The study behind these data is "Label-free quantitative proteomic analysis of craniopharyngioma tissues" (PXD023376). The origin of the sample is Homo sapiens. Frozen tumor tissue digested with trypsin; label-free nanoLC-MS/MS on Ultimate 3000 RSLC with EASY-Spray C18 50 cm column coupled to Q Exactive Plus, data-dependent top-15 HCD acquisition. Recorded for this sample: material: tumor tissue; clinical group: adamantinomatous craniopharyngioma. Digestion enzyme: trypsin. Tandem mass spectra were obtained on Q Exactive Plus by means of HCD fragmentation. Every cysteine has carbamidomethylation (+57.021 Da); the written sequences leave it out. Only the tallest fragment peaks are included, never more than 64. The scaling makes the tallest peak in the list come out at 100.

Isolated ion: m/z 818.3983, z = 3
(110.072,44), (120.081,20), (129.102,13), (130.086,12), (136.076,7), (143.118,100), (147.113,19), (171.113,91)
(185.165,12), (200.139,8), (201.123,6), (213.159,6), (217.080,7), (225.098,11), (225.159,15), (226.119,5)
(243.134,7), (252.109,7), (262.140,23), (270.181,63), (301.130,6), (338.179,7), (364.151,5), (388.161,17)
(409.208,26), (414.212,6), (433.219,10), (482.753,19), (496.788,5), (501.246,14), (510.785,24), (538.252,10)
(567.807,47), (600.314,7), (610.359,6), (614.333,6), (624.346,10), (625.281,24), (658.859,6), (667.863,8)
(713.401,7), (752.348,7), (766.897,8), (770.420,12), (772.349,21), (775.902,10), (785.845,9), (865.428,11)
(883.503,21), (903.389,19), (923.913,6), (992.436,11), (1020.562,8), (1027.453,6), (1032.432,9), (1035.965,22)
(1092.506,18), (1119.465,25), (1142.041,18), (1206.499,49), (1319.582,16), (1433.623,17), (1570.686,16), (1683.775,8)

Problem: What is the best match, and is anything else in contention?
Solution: {"AVVLSHYIHNLSSEMFSEFDK": "firm, 99%"}

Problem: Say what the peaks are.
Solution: Imm-H 110.072 | Imm-F 120.081 | y1-H2O 129.102 | y1-NH3 130.086 | Imm-Y 136.076 | a2 143.118 | y1 147.113 | b2 171.113 | internal VL-CO 185.165 | internal LS 201.123 | internal VL 213.159 | internal SE 217.080 | internal SH 225.098 | internal HN 252.109 | y2 262.140 | b3 270.181 | internal HY 301.130 | internal LSH 338.179 | internal FSE 364.151 | internal SHY 388.161 | y3 409.208 | internal HYI 414.212 | internal LSHY 501.246 | b9^2+ 510.785 | y4 538.252 | b10^2+ 567.807 | b11^2+ 624.346 | y5 625.281 | b12-H2O^2+ 658.859 | b12^2+ 667.863 | b14-H2O^2+ 766.897 | b7 770.420 | y6 772.349 | b14^2+ 775.902 | y13^2+ 785.845 | b8 883.503 | y7 903.389 | y15^2+ 923.913 | b9 1020.562 | y17-NH3^2+ 1027.453 | y8 1032.432 | y17^2+ 1035.965 | y18^2+ 1092.506 | y9 1119.465 | y19^2+ 1142.041 | y10 1206.499 | y11 1319.582 | y12 1433.623 | y13 1570.686 | y14 1683.775

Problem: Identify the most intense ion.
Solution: The peak at m/z 143.118 belongs to a2, i.e. the first 2 residues (AV), charge 1+, minus CO.